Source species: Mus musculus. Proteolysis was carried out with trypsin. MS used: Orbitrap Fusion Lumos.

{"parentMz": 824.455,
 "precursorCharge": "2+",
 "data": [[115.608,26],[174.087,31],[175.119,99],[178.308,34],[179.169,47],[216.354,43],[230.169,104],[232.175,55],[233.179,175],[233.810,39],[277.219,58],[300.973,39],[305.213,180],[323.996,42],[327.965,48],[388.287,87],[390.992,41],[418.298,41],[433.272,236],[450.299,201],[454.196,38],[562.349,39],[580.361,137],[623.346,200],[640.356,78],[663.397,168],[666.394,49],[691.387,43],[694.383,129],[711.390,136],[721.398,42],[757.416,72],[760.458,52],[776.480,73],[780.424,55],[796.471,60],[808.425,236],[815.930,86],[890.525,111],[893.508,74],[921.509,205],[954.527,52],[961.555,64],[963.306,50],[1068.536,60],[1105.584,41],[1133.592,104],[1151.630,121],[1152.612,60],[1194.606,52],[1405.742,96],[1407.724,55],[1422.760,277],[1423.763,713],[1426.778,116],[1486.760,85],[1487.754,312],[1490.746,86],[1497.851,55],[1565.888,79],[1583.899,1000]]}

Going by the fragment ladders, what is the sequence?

Converting the precursor at m/z 824.455 (2+) to neutral mass gives 1646.895 Da.

Reading the b ions from the N-terminus, with a proton (1.007) as the start:
b1 433.272: +432.265 = Q with the terminal +304.21
b2 623.346: +190.074 = W(+3.99)
b3 694.383: +71.037 = A
b4 808.425: +114.042 = N
b5 921.509: +113.084 = L/I
b6 1068.536: +147.027 = M(+15.99)
Gap from the last b ion to MH+ - H2O: 561.36 = a gap that may be E + K(+304.21) (this step gives no order)

These steps get as far as (tmtpro)-QW(kyn)ANLM(ox)<gap 561.36>, leaving the gaps open. Any L could be I.

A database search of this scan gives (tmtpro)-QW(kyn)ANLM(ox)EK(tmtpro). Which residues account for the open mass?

561.36: EK(tmtpro), 561.345 by calculation
The peptide's calculated mass is 1646.895 Da.

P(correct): 0.90
Annotated peaks: 305.213 tag ion, 433.272 b1, 562.349 y2-H2O, 580.361 y2, 623.346 b2, 663.397 y3-CH4SO, 666.394 a3, 694.383 b3, 776.480 y4-CH4SO, 808.425 b4, 890.525 y5-CH4SO, 893.508 a5, 921.509 b5, 954.527 y5, 1068.536 b6, 1133.592 b7-CH4SO, 1151.630 y7-CH4SO